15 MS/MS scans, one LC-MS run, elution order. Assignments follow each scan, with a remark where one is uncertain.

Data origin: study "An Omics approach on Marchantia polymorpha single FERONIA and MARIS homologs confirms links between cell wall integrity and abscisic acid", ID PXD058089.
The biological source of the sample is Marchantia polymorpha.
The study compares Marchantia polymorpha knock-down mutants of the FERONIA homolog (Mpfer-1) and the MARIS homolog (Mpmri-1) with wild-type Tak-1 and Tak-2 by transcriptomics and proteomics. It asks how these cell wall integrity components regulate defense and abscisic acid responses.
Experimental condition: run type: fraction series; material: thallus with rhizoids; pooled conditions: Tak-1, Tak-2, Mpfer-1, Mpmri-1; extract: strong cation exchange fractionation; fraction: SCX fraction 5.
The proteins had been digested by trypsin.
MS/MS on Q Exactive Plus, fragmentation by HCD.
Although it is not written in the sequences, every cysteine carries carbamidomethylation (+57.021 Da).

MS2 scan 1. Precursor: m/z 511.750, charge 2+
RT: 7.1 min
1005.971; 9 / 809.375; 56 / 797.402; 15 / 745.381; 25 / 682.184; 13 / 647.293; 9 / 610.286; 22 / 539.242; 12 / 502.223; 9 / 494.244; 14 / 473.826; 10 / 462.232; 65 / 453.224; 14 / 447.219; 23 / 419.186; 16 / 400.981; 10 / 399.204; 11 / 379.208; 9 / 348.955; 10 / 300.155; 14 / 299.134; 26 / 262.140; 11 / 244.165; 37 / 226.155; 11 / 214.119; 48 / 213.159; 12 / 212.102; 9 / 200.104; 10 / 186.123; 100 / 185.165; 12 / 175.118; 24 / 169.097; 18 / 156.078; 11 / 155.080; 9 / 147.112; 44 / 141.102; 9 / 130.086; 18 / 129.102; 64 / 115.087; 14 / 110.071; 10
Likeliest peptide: NVAQASASM[+15.9949]K [favoured]
Explained peaks:
y1	147.112
y5	539.242
y6	610.286
y8	809.375
b2	214.119
y1-H2O	129.102
y1-NH3	130.086
y8-CH4SO	745.381
a2	186.123

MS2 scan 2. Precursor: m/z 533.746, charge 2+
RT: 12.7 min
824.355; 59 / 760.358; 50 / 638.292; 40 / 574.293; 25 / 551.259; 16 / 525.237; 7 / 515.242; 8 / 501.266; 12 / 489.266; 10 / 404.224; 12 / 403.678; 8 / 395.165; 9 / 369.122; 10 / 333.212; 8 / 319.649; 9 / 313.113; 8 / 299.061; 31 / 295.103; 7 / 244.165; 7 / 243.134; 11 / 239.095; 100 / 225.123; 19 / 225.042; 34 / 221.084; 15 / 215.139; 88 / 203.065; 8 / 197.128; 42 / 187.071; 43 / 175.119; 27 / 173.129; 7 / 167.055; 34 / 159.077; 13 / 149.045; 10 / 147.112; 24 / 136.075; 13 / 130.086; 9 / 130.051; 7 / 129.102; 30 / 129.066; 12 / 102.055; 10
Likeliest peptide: EIGESM[+15.9949]TQR [probable]
Explained peaks:
y1	175.119
y3	404.224
y4	551.259
y5	638.292
y5(2+)	319.649
y7	824.355
b2	243.134
y5-CH4SO	574.293
y7-CH4SO	760.358
y7-H2O(2+)	403.678
b2-H2O	225.123
a1	102.055
a2	215.139
prec-NH3(2+)	525.237

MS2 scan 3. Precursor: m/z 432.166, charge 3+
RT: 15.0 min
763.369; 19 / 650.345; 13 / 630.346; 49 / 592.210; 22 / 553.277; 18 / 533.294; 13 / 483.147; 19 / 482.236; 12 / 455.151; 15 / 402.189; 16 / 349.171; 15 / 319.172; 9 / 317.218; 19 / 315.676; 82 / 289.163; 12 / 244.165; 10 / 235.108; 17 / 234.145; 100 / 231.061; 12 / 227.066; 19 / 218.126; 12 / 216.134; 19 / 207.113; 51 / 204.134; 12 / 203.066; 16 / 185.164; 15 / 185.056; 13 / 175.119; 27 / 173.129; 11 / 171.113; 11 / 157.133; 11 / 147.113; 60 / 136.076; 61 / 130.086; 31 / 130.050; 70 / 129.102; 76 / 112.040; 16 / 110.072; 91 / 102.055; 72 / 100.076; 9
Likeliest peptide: unknown

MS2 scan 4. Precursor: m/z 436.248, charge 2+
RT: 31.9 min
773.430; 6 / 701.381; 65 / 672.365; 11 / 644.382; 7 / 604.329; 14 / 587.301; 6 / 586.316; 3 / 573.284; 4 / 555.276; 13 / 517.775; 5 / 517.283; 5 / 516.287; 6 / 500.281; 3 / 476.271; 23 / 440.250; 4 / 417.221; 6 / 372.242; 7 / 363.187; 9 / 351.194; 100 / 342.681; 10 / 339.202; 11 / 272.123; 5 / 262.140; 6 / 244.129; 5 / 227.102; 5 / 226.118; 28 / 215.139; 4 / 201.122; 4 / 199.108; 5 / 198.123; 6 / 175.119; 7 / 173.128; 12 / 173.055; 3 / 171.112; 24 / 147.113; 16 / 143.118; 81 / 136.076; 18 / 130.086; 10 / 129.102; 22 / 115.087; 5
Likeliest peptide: AVPQLTDK [secure]
Explained peaks:
y1	147.113
y2	262.140
y3	363.187
y4	476.271
y5	604.329
y6	701.381
y6(2+)	351.194
b2	171.112
y1-H2O	129.102
y1-NH3	130.086
y2-H2O	244.129
y5-H2O	586.316
y5-NH3	587.301
y6-NH3(2+)	342.681
a2	143.118
PQ-CO internal	198.123
LT internal	215.139
PQ internal	226.118
PQL internal	339.202
PQLT internal	440.250
PQLTD internal	555.276
Probably mixed in: DGVYPEKVNAGR (3+, m/z 435.56): b2 173.055, y1 175.119, b3 272.123, y4 417.221, y5 516.287, y6 644.382, y7 773.430

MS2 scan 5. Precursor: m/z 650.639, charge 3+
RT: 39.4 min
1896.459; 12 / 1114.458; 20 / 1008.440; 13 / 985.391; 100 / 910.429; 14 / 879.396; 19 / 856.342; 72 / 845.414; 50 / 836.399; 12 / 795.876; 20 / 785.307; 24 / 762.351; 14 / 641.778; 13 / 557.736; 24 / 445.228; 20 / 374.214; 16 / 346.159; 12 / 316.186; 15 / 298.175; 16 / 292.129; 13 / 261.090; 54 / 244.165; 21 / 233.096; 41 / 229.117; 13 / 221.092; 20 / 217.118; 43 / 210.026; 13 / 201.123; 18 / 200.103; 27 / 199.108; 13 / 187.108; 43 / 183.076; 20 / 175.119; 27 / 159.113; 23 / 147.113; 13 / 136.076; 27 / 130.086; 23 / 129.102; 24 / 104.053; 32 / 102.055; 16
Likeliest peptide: MEVEEDEKDDIVKNEK [uncertain]
Explained peaks:
y1	147.113
y13(2+)	795.876
y14(2+)	845.414
b2	261.090
y1-H2O	129.102
y1-NH3	130.086
y14-H2O(2+)	836.399
a2	233.096
E immonium	102.055
M immonium	104.053

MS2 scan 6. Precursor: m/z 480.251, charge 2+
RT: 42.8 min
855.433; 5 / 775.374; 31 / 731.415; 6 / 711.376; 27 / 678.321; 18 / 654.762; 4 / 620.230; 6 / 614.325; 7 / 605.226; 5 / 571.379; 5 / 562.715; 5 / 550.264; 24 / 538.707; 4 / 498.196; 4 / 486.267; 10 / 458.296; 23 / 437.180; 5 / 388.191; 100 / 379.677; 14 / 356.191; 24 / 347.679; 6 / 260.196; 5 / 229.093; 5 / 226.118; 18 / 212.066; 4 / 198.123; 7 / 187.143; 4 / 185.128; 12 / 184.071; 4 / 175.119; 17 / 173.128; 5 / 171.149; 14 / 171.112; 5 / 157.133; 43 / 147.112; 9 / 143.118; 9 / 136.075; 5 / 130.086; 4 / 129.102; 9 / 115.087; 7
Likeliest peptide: NNCIPTLK [probable]
Explained peaks:
y1	147.112
y2	260.196
y4	458.296
y5	571.379
y6	731.415
b2	229.093
y1-H2O	129.102
y1-NH3	130.086
b2-NH3	212.066
Probably mixed in: ALPQLM[+15.9949]DR (2+, m/z 480.25): y1 175.119, b2 185.128, y3 437.180, y4 550.264, y5 678.321, y6 775.374

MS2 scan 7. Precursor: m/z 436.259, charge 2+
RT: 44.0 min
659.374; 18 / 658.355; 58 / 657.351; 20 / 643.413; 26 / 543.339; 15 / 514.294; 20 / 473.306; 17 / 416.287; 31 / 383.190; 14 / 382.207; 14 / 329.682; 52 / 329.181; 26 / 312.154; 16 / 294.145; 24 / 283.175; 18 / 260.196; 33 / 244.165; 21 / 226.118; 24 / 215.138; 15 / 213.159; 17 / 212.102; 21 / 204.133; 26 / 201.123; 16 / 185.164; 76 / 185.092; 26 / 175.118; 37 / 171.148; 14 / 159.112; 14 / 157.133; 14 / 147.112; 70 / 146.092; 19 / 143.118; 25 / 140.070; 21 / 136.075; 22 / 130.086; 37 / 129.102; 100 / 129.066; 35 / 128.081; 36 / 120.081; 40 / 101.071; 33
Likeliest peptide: GALSLWPK [uncertain]
Explained peaks:
y1	147.112
y2	244.165
b2	129.066
b4	329.181
y1-H2O	129.102
y1-NH3	130.086
a2	101.071

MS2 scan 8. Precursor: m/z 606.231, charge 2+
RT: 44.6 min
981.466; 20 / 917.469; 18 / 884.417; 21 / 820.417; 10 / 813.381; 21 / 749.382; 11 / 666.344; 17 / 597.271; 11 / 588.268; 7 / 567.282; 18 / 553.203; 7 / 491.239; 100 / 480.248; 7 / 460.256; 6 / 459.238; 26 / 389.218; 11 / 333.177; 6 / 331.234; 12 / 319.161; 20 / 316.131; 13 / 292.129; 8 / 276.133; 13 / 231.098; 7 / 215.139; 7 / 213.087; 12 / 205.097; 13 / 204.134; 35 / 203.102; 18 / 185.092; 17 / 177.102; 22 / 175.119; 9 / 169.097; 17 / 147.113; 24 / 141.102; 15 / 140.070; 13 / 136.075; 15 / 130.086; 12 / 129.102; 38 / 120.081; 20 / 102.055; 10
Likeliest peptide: none found
Some peaks fit a peptide that may have been co-isolated: ETPAM[+15.9949]VSFGEK (2+, m/z 606.29): y1 147.113, b2 231.098, y3 333.177, y4 480.248, y6 666.344, y7 813.381, y8 884.417, y9 981.466

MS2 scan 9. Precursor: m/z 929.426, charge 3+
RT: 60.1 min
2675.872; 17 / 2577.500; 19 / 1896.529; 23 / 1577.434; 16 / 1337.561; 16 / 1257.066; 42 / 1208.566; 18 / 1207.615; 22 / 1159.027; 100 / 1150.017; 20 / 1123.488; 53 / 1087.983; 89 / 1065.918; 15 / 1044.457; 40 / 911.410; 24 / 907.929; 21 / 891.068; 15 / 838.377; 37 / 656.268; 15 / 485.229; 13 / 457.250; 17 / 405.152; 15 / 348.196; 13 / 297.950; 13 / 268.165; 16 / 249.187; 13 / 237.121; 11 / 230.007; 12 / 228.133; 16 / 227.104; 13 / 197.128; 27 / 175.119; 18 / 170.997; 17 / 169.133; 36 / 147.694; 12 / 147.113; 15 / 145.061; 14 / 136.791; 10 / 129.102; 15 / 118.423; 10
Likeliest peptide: SGEPVAASGTDLDVQMQDERNEPANR [probable]
Explained peaks:
y1	175.119
y4	457.250
y15(2+)	907.929
y18(2+)	1044.457
y19(2+)	1087.983
y20(2+)	1123.488
y21(2+)	1159.027
y22(2+)	1208.566
y23(2+)	1257.066
b2	145.061
y21-H2O(2+)	1150.017
PV-CO internal	169.133
PV internal	197.128
EP internal	227.104
VQ internal	228.133
PVA internal	268.165

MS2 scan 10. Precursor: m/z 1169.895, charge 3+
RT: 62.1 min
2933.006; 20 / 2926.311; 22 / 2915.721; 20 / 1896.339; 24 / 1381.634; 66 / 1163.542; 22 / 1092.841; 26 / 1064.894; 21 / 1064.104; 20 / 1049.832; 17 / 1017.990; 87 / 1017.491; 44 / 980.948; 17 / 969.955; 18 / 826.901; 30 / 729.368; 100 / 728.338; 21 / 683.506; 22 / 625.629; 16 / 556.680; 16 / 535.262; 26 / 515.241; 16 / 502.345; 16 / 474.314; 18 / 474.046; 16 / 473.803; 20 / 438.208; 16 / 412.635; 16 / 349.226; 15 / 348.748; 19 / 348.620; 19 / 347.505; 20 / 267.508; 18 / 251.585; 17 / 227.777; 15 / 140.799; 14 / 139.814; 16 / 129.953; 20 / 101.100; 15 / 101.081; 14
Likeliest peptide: no confident match

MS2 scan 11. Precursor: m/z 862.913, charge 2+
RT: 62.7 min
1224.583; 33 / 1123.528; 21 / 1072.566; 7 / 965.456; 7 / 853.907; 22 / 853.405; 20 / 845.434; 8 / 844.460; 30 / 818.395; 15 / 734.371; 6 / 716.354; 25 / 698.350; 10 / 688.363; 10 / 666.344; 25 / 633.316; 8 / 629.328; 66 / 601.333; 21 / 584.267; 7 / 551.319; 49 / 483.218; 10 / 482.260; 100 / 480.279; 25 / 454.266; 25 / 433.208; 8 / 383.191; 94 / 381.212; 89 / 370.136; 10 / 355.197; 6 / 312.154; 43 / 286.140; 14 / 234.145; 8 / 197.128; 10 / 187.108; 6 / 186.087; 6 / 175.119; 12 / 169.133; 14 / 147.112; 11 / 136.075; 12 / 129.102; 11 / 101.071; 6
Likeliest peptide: unidentified

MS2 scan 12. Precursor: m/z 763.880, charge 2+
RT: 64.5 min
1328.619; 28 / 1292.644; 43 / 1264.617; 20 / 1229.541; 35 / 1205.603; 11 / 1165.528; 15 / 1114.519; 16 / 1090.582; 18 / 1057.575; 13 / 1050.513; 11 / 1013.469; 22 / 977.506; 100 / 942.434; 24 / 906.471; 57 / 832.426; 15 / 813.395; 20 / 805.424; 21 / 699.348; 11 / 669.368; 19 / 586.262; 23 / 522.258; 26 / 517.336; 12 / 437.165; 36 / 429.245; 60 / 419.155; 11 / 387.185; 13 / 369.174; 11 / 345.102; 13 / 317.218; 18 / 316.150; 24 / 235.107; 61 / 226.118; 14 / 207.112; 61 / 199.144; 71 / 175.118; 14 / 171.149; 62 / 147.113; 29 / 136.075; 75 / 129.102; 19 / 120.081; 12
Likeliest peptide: YASDIATCQSLGIK [secure]
Explained peaks:
y1	147.113
y3	317.218
y5	517.336
y7	805.424
y8	906.471
y9	977.506
y10	1090.582
y11	1205.603
y12	1292.644
b2	235.107
b4	437.165
y1-H2O	129.102
b4-H2O	419.155
a2	207.112
SDI internal	316.150
ASDI internal	387.185
Y immonium	136.075

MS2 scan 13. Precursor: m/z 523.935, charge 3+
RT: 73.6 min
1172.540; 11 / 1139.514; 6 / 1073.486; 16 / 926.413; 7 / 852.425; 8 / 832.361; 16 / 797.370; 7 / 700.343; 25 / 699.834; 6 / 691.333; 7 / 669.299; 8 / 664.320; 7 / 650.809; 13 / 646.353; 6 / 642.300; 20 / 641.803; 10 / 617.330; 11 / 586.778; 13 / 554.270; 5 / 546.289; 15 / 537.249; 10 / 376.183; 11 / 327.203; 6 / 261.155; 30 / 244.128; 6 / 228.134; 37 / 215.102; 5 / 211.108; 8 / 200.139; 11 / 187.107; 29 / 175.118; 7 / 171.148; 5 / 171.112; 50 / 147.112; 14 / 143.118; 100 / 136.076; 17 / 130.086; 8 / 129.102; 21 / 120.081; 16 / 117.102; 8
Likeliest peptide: unassigned

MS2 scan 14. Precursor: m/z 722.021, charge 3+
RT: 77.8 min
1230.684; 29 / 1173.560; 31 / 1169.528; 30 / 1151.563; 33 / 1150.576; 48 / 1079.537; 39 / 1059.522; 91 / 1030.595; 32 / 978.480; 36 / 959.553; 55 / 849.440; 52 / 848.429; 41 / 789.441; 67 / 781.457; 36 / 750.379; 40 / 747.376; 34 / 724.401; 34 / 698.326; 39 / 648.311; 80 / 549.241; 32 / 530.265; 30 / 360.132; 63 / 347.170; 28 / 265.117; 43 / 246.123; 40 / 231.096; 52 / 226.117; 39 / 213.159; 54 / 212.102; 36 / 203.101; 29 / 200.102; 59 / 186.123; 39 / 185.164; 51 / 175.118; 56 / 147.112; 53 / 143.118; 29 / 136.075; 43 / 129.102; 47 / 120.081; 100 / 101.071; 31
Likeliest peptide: unassigned

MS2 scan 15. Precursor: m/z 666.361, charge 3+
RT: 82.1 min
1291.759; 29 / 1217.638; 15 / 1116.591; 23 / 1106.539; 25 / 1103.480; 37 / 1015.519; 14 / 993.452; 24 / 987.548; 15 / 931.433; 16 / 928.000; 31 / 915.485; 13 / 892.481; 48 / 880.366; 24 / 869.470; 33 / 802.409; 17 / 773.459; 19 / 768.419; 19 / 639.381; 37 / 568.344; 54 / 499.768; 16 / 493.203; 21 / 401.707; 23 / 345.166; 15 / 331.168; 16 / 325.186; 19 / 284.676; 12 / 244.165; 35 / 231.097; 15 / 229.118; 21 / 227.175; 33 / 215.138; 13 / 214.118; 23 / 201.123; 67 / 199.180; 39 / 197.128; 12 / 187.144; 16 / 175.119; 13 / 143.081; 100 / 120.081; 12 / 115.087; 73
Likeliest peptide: no reliable match